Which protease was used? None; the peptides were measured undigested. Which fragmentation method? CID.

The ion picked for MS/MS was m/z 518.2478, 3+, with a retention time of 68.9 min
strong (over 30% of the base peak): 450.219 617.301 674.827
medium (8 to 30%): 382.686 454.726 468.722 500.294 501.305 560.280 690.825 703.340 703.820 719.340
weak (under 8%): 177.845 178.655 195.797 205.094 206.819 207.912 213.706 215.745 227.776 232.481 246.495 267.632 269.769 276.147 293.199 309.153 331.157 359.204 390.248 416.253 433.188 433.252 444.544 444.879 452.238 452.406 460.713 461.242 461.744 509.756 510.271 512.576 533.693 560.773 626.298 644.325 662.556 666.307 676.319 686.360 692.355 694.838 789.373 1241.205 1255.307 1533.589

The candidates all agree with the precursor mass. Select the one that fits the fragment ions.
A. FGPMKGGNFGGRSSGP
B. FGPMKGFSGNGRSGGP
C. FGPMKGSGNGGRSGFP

A, FGPMKGGNFGGRSSGP. Series b and y, matched ions: 14 for A, 8 for B and 8 for C.

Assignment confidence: almost certain, 99%
Fragment ions: 205.094 is b2 | 309.153 is y7++ | 382.686 is y8++ | 433.188 is b4 | 450.219 is y14+++ | 468.722 is b9++ | 512.576 is prec-NH3+++ | 560.280 is y6 | 560.773 is y12++ | 617.301 is y7 | 626.298 is y13++ | 666.307 is y14-NH3++ | 674.827 is y14++ | 690.825 is b14++ | 703.340 is y15++ | 719.340 is b15++ | 789.373 is b8